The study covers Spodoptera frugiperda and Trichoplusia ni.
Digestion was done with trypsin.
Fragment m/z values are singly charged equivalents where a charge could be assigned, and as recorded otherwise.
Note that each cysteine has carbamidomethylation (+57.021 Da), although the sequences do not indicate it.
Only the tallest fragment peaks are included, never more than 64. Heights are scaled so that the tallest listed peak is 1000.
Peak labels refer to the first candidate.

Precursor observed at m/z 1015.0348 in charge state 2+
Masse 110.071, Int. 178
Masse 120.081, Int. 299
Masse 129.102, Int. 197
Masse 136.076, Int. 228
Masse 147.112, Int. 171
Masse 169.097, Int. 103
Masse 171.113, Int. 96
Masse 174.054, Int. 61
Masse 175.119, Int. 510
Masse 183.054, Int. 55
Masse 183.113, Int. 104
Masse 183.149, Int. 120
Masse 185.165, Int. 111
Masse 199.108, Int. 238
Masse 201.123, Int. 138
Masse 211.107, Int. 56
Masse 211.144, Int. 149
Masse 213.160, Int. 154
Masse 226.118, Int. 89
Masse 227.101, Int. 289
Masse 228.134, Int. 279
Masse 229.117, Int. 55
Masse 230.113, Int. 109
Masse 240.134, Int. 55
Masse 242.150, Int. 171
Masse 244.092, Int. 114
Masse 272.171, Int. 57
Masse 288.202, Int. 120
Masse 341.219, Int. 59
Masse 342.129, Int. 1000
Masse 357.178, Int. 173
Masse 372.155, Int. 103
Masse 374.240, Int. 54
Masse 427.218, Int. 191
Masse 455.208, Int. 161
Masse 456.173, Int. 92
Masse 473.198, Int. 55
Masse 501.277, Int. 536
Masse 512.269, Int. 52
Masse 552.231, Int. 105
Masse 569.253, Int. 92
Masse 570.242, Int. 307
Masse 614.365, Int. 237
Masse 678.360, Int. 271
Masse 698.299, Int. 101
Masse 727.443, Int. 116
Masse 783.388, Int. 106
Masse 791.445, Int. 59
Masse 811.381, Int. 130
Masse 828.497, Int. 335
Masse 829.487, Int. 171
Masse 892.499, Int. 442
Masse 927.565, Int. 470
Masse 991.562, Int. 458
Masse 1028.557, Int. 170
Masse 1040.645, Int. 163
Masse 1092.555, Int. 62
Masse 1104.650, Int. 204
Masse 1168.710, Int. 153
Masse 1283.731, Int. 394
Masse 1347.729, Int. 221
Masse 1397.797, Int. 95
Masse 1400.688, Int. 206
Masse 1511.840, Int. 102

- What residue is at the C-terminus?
  Arginine, symbol R.

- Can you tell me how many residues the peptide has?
  Number of residues: 18.

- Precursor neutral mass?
  Mass (neutral) 2028.055 Da, computed as (m/z − 1.00728) × 2.

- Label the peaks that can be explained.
  - internal-PED, 342.129
- y1, 175.119
- y9-CH4SO, 927.565
- y9, 991.562
- y8, 892.499
- y12-CH4SO, 1283.731
- y8-CH4SO, 828.497
- internal-PEDID, 570.242
- b2, 228.134
- y6, 678.360
- y6-CH4SO, 614.365
- y12, 1347.729
- y10, 1104.650
- internal-IDQ, 357.178
- y10-CH4SO, 1040.645
- y11-CH4SO, 1168.710
- y2, 288.202
- y7-CH4SO, 727.443
- b5-NH3, 552.231
- y14-CH4SO, 1511.840
- internal-PEDIDQ, 698.299
- b5, 569.253
- internal-NPED, 456.173
- y7, 791.445
- internal-QLV, 341.219
- b2-NH3, 211.107

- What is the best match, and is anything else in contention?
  {"LNPEDIDQLVTLSGM[Oxidation]VIR": 0.99}

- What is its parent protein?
  DNA replication licensing factor MCM4 (LOC118266401, A0A9R0DQ08, Spodoptera frugiperda), residues 271 to 288 (not unique: other genes encoding it, 2).